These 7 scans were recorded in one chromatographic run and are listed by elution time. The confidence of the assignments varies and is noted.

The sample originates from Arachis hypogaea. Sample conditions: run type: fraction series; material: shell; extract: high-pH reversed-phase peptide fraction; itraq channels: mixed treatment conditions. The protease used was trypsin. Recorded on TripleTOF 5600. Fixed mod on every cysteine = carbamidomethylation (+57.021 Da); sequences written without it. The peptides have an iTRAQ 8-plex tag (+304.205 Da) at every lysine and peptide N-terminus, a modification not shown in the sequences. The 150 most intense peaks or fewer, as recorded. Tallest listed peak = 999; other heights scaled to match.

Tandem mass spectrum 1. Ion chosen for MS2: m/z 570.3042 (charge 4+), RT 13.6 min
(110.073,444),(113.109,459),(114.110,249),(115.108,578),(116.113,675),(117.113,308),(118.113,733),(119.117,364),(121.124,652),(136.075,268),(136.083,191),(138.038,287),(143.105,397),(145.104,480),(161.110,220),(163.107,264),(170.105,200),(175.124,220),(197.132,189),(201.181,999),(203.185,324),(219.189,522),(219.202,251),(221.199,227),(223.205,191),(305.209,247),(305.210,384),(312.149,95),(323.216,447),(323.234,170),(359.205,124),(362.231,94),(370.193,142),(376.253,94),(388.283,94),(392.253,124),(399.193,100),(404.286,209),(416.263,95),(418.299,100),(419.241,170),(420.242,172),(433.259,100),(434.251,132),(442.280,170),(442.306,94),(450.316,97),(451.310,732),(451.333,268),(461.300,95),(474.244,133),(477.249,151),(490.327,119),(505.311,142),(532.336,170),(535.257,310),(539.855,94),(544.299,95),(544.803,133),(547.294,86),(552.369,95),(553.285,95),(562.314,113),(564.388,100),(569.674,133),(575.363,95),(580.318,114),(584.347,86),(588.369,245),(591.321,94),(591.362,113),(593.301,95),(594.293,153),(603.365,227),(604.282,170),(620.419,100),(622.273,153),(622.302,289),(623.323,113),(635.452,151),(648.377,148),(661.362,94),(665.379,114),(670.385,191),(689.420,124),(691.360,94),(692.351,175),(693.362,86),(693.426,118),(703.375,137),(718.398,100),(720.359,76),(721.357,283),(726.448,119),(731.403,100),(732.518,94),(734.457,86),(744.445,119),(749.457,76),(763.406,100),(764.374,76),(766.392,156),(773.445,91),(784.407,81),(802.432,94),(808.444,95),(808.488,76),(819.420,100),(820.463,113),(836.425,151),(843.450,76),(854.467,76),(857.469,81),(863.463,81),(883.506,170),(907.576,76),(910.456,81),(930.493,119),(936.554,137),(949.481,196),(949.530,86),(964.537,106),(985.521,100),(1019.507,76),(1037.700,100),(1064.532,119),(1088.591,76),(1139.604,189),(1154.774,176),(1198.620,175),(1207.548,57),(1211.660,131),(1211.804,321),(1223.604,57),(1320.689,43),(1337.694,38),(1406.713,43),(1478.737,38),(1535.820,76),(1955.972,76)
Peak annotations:
110.073,immonium H
113.109,reporter
114.110,reporter
115.108,reporter
116.113,reporter
117.113,reporter
118.113,reporter
119.117,reporter
305.210,tag ion
420.242,b1
451.310,y1
535.257,b2
544.803,y8(2+)
588.369,y2
594.293,a3
604.282,b3-18
622.302,b3
665.379,y10(2+)
721.357,b4
802.432,b5-18
820.463,y13-17(2+)
863.463,y14-18(2+)
949.481,b6
1088.591,y8
1139.604,precursor(2+)
Plausible peptides:
1. DDSVVEIQGESAGVHK [near certain]
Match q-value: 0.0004
Order not fixed by the main ion series: V5-E6, I7-Q8, G9-V14

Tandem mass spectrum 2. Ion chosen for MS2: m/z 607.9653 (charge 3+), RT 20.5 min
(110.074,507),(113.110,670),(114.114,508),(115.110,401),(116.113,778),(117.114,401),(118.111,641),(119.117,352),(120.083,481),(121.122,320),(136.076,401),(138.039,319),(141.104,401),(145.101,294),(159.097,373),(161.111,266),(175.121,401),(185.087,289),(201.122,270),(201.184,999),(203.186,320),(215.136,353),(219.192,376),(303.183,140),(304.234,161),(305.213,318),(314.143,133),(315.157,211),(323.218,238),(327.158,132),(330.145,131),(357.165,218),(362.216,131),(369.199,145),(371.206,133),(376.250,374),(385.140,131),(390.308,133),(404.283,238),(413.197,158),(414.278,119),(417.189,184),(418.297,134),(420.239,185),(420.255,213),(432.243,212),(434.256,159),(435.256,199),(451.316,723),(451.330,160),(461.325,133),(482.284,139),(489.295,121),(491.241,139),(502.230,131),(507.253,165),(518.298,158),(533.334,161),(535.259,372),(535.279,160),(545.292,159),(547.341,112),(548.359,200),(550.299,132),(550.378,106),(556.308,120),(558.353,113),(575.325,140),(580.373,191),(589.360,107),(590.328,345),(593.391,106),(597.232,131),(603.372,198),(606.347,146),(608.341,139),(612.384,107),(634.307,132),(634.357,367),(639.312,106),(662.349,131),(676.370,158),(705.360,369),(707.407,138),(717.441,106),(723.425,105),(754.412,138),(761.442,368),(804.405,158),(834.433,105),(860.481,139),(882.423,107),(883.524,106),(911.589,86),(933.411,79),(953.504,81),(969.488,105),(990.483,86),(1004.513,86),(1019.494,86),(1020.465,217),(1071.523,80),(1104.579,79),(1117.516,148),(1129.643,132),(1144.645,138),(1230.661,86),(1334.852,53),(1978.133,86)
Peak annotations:
113.110,reporter
114.114,reporter
115.110,reporter
116.113,reporter
117.114,reporter
118.111,reporter
119.117,reporter
121.122,reporter
175.121,y1
371.206,y3-17
420.239,b1
502.230,y9-17(2+)
535.259,b2
606.347,a3
705.360,b4
804.405,y7
1020.465,y9
1117.516,y10
Plausible peptides:
1. DDVAPSEVDAMVNR [toss-up]

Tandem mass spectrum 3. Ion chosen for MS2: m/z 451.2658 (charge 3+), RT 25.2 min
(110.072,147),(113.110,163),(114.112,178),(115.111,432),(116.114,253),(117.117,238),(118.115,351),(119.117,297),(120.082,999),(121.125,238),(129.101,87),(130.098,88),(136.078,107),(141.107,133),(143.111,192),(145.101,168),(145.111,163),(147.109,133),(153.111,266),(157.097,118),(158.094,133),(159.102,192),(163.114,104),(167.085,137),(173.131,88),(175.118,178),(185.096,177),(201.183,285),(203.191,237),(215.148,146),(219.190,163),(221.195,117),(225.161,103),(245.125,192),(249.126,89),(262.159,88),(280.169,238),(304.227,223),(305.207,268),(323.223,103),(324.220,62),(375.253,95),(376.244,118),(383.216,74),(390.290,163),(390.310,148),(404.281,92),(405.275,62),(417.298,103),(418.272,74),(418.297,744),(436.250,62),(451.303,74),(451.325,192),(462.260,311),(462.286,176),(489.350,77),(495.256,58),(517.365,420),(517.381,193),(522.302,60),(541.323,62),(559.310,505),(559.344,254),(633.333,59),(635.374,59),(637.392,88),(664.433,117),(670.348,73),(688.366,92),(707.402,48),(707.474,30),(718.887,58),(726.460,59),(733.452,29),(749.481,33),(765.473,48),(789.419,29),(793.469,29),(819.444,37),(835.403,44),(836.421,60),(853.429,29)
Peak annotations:
113.110,reporter
114.112,reporter
115.111,reporter
116.114,reporter
117.117,reporter
118.115,reporter
119.117,reporter
158.094,y1-17
175.118,y1
245.125,y2-17
280.169,y5(2+)
418.297,b1
462.260,y4
517.365,b2
559.310,y5
664.433,b3
670.348,y6-18
688.366,y6
793.469,b4
Plausible peptides:
1. LVFEPSISR [likely]

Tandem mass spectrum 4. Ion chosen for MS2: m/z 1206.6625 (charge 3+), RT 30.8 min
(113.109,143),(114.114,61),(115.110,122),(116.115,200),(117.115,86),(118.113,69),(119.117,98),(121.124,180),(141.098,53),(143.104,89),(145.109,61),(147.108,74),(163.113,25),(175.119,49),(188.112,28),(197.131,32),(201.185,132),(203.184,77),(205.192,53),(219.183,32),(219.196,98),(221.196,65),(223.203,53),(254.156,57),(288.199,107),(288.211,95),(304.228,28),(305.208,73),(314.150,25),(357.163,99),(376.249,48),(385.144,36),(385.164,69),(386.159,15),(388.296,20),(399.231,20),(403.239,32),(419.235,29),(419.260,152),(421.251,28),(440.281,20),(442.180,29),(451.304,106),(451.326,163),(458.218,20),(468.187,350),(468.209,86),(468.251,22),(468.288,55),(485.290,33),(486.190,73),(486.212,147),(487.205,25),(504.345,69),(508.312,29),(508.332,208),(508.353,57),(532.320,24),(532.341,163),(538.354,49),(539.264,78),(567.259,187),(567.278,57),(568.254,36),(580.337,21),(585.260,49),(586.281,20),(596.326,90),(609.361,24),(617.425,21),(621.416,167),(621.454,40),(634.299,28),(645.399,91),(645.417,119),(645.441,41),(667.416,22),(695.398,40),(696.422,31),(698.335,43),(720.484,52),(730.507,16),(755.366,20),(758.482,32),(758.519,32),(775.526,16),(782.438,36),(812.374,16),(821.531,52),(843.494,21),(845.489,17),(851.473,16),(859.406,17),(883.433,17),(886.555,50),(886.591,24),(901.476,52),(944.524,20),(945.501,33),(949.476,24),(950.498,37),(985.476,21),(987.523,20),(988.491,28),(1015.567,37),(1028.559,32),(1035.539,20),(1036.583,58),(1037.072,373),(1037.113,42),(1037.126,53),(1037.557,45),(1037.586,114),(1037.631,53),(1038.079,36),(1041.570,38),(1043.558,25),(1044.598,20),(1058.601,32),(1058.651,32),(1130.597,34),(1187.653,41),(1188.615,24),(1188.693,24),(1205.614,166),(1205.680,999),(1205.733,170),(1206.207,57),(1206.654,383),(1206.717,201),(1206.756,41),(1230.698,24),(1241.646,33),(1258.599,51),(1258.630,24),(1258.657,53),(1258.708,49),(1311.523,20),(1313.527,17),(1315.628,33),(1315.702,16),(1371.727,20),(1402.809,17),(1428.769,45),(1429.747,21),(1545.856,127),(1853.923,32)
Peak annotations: none made
Plausible peptides: no reliable match

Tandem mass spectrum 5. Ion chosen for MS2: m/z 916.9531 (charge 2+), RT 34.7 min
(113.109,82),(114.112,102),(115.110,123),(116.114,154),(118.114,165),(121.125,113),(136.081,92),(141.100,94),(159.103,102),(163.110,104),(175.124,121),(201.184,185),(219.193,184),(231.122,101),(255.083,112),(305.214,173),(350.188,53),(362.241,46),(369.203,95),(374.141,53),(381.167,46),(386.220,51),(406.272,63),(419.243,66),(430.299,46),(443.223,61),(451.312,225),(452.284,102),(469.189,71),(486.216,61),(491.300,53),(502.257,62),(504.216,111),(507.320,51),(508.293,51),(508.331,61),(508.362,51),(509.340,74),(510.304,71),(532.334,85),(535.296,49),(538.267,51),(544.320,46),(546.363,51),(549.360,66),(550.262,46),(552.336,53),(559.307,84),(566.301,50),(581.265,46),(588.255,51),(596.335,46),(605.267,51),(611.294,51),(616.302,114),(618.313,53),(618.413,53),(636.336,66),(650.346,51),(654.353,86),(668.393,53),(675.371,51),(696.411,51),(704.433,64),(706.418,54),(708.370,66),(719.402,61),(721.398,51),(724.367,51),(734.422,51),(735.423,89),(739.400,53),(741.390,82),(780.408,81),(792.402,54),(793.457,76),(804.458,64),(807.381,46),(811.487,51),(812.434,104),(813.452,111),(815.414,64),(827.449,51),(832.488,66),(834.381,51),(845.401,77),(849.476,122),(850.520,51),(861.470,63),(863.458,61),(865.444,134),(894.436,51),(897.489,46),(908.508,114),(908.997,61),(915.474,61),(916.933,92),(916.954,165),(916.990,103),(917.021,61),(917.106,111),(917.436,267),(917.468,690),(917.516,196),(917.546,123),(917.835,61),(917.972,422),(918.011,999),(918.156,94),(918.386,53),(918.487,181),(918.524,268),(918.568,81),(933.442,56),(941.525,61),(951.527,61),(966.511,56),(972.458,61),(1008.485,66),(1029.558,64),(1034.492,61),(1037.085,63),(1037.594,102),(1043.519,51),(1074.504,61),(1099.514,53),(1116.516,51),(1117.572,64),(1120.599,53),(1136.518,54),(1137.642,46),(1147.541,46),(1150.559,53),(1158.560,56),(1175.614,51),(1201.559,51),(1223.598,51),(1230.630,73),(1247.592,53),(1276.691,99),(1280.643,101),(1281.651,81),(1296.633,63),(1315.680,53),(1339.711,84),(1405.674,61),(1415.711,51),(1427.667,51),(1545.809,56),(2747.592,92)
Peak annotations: none made
Plausible peptides: no peptide assigned

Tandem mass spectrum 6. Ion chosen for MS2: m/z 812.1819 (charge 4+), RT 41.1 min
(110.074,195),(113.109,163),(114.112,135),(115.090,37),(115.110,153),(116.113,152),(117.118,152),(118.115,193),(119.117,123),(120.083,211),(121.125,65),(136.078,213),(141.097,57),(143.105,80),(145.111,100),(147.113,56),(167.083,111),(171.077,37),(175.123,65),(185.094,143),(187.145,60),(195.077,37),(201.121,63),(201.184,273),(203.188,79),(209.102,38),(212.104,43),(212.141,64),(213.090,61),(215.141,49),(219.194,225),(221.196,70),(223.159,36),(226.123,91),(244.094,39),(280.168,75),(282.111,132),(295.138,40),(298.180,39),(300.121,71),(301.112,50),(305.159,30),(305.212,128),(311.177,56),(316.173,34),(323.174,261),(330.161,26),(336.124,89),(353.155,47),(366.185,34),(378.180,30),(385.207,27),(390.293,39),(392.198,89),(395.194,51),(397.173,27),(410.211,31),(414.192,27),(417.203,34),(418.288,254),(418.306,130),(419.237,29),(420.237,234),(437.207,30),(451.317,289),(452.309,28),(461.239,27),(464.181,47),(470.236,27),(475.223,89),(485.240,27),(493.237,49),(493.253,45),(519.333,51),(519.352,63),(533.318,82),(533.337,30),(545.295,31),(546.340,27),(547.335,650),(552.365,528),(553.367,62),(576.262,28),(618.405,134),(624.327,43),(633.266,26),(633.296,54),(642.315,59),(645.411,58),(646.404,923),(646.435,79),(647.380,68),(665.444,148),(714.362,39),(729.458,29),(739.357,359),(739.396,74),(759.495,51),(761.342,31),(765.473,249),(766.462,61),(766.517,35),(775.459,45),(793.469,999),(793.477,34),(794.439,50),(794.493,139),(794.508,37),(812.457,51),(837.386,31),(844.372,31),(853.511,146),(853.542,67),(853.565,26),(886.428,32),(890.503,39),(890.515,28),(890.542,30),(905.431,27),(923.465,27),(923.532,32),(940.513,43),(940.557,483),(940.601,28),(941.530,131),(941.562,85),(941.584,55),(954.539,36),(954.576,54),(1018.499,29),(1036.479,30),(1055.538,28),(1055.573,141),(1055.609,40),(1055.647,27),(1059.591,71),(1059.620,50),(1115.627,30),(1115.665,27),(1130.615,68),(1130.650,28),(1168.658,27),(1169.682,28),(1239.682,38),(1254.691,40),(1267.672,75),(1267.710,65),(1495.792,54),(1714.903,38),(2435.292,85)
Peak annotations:
113.109,reporter
114.112,reporter
115.110,reporter
116.113,reporter
117.118,reporter
118.115,reporter
119.117,reporter
136.078,immonium Y
301.112,internal GDQ
305.212,tag ion
390.293,a1
418.288,b1
451.317,y1
461.239,internal PSIY
470.236,internal FPPQ
519.352,a2
533.318,y7-17(2+)
547.335,b2
552.365,y2
553.367,y2+i
618.405,a3
646.404,b3
665.444,y3
775.459,b4-18
793.477,b4
853.542,y5
890.515,b5
954.576,y6
1115.627,b7
1254.691,y9
1714.903,y13
2435.292,y20-18
Plausible peptides:
1. LEVFPPQSTLDPSIYGDQTSTITK [very likely]
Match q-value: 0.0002
Order not fixed by the main ion series: P6-Q7, S8-D11, P12-Y15, G16-Q18, S20-T21

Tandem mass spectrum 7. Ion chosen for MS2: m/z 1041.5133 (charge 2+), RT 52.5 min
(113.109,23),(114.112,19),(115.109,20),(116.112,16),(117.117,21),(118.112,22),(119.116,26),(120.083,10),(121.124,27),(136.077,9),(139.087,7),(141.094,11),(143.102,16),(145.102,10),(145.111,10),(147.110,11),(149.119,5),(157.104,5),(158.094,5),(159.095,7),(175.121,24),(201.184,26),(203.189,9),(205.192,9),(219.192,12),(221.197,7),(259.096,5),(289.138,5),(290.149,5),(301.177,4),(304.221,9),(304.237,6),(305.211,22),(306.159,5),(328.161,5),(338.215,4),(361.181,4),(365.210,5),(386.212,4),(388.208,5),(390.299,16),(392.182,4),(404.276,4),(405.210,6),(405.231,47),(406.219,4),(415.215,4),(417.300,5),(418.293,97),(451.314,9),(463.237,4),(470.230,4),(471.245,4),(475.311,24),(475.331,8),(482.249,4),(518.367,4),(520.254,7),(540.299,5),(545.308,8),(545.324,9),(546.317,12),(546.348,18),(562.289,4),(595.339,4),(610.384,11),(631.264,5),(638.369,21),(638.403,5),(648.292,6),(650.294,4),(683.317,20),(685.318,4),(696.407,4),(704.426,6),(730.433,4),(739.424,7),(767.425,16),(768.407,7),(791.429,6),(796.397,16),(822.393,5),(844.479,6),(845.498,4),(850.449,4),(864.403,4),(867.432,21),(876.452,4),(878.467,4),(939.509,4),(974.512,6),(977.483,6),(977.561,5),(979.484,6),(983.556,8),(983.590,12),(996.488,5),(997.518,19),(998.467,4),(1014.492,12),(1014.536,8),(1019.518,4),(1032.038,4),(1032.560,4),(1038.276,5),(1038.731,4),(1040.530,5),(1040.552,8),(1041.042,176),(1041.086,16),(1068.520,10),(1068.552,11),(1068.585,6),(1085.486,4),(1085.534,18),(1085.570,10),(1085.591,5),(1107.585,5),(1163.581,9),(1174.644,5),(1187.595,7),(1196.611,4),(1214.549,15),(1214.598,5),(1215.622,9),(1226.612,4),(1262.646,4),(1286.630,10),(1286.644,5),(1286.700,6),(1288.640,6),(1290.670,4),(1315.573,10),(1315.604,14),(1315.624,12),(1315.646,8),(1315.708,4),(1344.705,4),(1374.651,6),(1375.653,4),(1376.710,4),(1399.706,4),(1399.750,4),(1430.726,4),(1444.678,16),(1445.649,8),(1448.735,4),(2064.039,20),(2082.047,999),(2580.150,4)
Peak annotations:
113.109,reporter
114.112,reporter
115.109,reporter
116.112,reporter
117.117,reporter
118.112,reporter
119.116,reporter
136.077,immonium Y
158.094,y1-17
175.121,y1
290.149,internal AFA
305.211,tag ion
306.159,y2
390.299,a1
392.182,internal IYD
405.231,y3
418.293,b1
475.311,b2
520.254,y4
610.384,a3
638.369,b3
683.317,y5
739.424,a4
767.425,b4
796.397,y6
850.449,b5-18
867.432,y7
979.484,b6-18
996.488,y8-18
997.518,b6
1014.492,y8
1040.552,a7
1068.520,y9-17
1068.552,b7
1085.534,y9
1214.598,y10
1215.622,b8
1286.644,b9
1315.624,y11
1399.750,b10
1444.678,y12
2082.047,precursor
Plausible peptides:
1. LGYETEAFAIYDVMR [near certain]
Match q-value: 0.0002
Order not fixed by the main ion series: none